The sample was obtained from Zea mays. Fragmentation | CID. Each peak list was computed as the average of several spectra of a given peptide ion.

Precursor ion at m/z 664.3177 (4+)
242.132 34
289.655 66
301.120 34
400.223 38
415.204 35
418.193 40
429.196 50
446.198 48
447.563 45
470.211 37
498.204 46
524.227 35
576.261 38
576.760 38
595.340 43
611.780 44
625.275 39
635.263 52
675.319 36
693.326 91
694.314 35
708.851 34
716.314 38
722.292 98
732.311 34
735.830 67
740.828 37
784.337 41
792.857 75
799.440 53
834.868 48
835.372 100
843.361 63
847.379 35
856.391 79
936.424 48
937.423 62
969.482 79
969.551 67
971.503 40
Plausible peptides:
* PIVMHDYLTGGFTANTTLSHYC[Carbamidomethyl]R, probability 0.99
PTMs: carbamidomethylation on C22 | From protein: Ribulose bisphosphate carboxylase large chain (rbcL, P00874)
Identified fragments: y3 = 498.204 | y4 = 635.263 | y5 = 722.292 | y6 = 835.372 | y6²⁺ = 418.193 | y7 = 936.424 | y9²⁺ = 576.261 | y10²⁺ = 611.780 | y12²⁺ = 735.830 | y14²⁺ = 792.857 | y15²⁺ = 843.361 | b5²⁺ = 289.655 | b6 = 693.326 | b7 = 856.391 | b8 = 969.482 | y14-NH3²⁺ = 784.337 | y15-NH3²⁺ = 834.868 | b6-H2O = 675.319 | y9²⁺ 13C = 576.760